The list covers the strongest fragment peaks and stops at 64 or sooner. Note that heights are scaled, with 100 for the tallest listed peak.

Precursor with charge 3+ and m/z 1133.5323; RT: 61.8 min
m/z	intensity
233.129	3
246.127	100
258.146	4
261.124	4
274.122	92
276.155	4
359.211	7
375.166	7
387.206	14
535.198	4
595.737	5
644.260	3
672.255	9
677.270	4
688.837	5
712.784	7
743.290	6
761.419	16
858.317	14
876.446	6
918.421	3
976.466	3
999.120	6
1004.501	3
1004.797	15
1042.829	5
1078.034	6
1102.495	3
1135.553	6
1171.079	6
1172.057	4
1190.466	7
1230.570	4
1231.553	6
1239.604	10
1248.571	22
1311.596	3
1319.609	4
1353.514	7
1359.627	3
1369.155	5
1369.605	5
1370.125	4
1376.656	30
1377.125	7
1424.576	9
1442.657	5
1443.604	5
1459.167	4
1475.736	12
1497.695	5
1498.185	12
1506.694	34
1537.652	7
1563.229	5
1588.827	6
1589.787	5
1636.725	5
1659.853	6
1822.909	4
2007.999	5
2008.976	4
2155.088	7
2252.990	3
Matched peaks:
| m/z | ion |
|---|---|
| 233.129 | int PY-CO |
| 246.127 | a2 |
| 258.146 | y2-H2O |
| 261.124 | int PY |
| 274.122 | b2 |
| 276.155 | y2 |
| 359.211 | a3 |
| 375.166 | int PYN |
| 387.206 | b3 |
| 535.198 | int PYNC(cam) |
| 672.255 | int PYNC(cam)H |
| 688.837 | y11++ |
| 743.290 | int PYNC(cam)HA |
| 761.419 | y6 |
| 876.446 | y7 |
| 1004.501 | y17++ |
| 1004.797 | y25+++ |
| 1078.034 | y18++ |
| 1135.553 | y19++ |
| 1171.079 | y20++ |
| 1230.570 | y10-H2O |
| 1231.553 | y10-NH3 |
| 1239.604 | y21++ |
| 1248.571 | y10 |
| 1359.627 | y11-NH3 |
| 1376.656 | y11 |
| 1475.736 | y12 |
| 1497.695 | b25++ |
| 1498.185 | y25-NH3++ |
| 1506.694 | y25++ |
| 1563.229 | y26++ |
| 1588.827 | y13 |
| 1659.853 | y14 |
| 1822.909 | y15 |
| 2007.999 | y17 |
| 2155.088 | y18 |
Plausible peptides: {"C(cam)IIPYNC(cam)HADFGQYALVKNEEDRTVEEK": "99%"}
PTMs: carbamidomethylation on C1 and carbamidomethylation on C7; Monoisotopic mass: 3397.5707 Da; Precursor error: +1.3 ppm; Bonds covered: 17 of 27; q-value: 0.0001

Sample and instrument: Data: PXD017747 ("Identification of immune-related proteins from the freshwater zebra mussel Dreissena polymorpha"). Organism(s): Dreissena polymorpha. The peptides result from digestion with trypsin. The mass spectrometer used for acquisition was Q Exactive HF.